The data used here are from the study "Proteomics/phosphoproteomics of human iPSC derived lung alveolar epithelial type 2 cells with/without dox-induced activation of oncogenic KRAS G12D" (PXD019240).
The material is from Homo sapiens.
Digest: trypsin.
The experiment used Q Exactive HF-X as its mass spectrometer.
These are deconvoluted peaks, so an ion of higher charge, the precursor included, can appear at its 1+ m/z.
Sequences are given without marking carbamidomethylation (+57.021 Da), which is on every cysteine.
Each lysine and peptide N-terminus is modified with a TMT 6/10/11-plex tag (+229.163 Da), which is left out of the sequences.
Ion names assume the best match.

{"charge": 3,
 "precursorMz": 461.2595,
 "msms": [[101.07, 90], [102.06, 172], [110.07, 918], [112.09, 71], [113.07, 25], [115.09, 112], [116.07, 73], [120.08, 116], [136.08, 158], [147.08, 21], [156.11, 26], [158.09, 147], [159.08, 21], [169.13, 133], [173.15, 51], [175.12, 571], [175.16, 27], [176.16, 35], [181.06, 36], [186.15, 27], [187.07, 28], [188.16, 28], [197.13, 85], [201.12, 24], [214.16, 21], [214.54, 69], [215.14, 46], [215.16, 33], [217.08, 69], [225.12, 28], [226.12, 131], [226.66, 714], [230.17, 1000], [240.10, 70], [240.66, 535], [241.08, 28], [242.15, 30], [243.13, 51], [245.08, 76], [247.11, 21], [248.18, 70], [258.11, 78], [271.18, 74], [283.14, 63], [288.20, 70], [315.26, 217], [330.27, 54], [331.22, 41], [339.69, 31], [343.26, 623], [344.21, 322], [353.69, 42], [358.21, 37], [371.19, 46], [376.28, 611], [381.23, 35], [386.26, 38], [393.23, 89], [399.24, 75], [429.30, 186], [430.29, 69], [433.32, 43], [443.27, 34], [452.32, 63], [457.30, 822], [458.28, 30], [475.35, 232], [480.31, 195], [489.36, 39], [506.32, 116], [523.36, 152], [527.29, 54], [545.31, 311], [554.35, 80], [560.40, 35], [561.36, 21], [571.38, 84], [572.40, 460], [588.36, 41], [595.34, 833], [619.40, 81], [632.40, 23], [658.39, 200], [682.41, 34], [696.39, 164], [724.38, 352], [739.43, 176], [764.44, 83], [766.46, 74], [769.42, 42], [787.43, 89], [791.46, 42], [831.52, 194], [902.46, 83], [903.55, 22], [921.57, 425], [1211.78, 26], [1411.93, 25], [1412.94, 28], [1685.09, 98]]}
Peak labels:
- y(1) +R, 175.12
- y(2) +I, 288.20
- y(4) +EQ, 545.31
- y(5) +L, 658.39
- y(6) +E, 787.43
- y(7) +D, 902.46
- b(1) +L, 343.26
- b(2) +H, 480.31
- b(2)^2, 240.66
- b(3) +D, 595.34
- b(4) +E, 724.38
- y(1)-NH3, 158.09
- y(2)-NH3, 271.18
- y(3)-NH3, 399.24
- y(4)-H2O, 527.29
- y(6)-H2O, 769.42
- b(4)-H2O^2, 353.69
- a(1), 315.26
- a(2), 452.32
- a(4), 696.39
- internal-LEQ, 371.19
- immonium Q, 101.07
- immonium E, 102.06
- immonium H, 110.07
- immonium R-NH3, 112.09
- whole tag, 230.17
Best candidate: LHDELEQIR
Certainty: 0.99
Formula: C57[13C]4H101N16[15N]O19
Cleavages seen: 7 of 8
Taxon: Homo sapiens
Residues the ladder does not order: E6-Q7